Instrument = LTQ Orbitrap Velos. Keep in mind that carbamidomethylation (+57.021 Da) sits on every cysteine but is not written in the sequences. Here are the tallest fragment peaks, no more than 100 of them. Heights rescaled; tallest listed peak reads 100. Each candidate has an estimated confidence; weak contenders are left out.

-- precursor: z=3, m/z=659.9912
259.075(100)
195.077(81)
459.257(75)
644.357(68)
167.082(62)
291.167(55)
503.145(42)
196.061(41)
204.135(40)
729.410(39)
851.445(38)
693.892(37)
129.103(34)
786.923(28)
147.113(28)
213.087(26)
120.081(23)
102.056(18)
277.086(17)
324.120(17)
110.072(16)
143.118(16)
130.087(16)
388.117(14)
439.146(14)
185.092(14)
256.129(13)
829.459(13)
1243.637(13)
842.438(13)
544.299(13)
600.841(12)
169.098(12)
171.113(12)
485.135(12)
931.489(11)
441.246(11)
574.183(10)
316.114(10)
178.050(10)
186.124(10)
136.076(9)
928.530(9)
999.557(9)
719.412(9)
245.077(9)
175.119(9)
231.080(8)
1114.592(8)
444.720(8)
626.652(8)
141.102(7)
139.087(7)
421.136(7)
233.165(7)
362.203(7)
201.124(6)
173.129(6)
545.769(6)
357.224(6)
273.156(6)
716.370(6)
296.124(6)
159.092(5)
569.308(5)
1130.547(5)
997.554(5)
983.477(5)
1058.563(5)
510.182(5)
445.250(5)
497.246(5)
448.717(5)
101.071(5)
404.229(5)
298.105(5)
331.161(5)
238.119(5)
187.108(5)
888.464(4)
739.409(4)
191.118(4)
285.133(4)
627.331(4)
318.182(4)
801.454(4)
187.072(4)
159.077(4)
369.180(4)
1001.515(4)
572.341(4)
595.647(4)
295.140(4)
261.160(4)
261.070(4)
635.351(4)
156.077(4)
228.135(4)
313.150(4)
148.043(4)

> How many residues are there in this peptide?
It contains 18 residues.

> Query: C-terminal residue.
Lysine, symbol K.

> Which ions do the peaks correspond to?
y1 +K (147.113), y2 +G (204.135), y3 +S (291.167), y4 +A (362.203), y5 +P (459.257), y6 +L (572.341), y7 +F (719.412), y9 +PD (931.489), y10 2+ +R (544.299), y11 2+ +I (600.841), y12 2+ +S (644.357), y13 2+ +V (693.892), y14 2+ +A (729.410), y15 2+ +D (786.923), y16 2+ +E (851.445), b2 +EM(ox) (277.086), y1-H2O (129.103), y1-NH3 (130.087), y2-H2O (186.124), y2-NH3 (187.108), y3-H2O (273.156), y5-H2O (441.246), y12-H2O 2+ (635.351), y16-H2O 2+ (842.438), b2-CH4SO (213.087), b2-H2O (259.075), b3-H2O (388.117), b4-H2O (503.145), b5-H2O (574.183), b9-CH4SO (983.477), a1 (102.056), int PA-CO (141.102), int AV-CO (143.118), int AS (159.077), int PA (169.098), int AV (171.113), int SI-CO (173.129), int DA (187.072), int SI (201.124), int FL-CO (233.165), int PAS-H2O (238.119), int ED (245.077), int PAS (256.129), int FL (261.160), int EDA-H2O (298.105), int PASG (313.150), int EDA (316.114), int SIR (357.224), F immonium (120.081)

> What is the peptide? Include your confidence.
  EM(ox)EDAVSIRPDFLPASGK (99%)

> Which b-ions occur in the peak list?
b2.

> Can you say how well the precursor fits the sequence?
The deviation from the calculated m/z of 659.9911 is +0.2 ppm.

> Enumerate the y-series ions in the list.
y1, y2, y3, y4, y5, y6, y7, y9, y10, y11, y12, y13, y14, y15 and y16.

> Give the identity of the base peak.
What appears at m/z 259.075 is b2-H2O, namely the first 2 residues (EM), charge 1+ after loss of water.